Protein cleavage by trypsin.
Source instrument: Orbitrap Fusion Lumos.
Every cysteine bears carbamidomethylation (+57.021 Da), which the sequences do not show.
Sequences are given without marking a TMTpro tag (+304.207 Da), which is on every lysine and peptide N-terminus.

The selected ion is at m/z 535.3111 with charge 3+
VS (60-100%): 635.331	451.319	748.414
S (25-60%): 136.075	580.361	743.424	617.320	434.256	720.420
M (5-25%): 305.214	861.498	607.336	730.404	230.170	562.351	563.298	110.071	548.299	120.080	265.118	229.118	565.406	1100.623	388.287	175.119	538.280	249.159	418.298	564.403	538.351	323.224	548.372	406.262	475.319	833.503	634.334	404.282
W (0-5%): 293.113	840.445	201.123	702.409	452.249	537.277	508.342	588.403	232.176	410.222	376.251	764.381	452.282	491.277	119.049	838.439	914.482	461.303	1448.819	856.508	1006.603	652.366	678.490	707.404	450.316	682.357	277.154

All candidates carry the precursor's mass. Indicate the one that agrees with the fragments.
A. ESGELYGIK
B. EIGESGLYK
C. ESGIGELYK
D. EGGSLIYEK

EGGSLIYEK, choice D.

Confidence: 99%
Fragment annotation: {"136.08": "immonium Y", "201.12": "int(SL)", "249.16": "int(IY-CO)", "265.12": "int(YE-CO)", "277.15": "int(IY)", "293.11": "int(YE)", "305.21": "cleaved tag", "406.26": "a1", "434.26": "b1", "451.32": "y1", "491.28": "b2", "548.30": "b3", "562.35": "y2-H2O", "580.36": "y2", "607.34": "a4", "617.32": "b4-H2O", "635.33": "b4", "720.42": "a5", "730.40": "b5-H2O", "743.42": "y3", "748.41": "b5", "833.50": "a6", "856.51": "y4", "861.50": "b6"}